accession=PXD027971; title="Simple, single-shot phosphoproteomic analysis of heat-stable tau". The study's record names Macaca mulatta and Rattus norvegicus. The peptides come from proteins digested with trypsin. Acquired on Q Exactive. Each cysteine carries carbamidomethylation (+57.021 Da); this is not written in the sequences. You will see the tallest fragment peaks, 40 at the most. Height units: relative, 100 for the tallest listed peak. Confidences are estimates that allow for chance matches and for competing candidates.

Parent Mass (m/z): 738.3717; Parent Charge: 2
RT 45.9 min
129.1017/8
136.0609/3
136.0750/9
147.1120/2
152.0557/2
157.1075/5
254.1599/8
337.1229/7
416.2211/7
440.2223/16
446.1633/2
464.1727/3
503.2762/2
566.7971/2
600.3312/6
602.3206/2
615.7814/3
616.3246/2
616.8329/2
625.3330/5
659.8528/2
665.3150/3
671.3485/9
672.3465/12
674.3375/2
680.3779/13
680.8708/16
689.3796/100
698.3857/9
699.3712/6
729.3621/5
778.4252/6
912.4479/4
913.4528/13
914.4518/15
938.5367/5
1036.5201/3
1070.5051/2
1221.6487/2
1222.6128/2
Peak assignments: 689.3796 [precursor-98^2], 440.2223 [b4], 129.1017 [y1-18], 254.1599 [b2], 600.3312 [y5], 778.4252 [b7-98], 729.3621 [precursor-18^2], 938.5367 [y8-98], 665.3150 [b11^2], 615.7814 [b10^2], 1036.5201 [y8], 147.1120 [y1], 566.7971 [b10-98^2], 503.2762 [y4], 616.3246 [b11-98^2], 1221.6487 [y11-98]
ID: RPADIRS(+79.97)PEQVK
Confidence: secure, 99%
Modifications: phosphorylation on S7
Error: -0.3 ppm
Matched intensity: 53%
Bonds covered: 6 of 11
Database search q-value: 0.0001
From protein: Neurofilament heavy polypeptide (Nefh, P16884)
Measured neutral mass: 1474.729 Da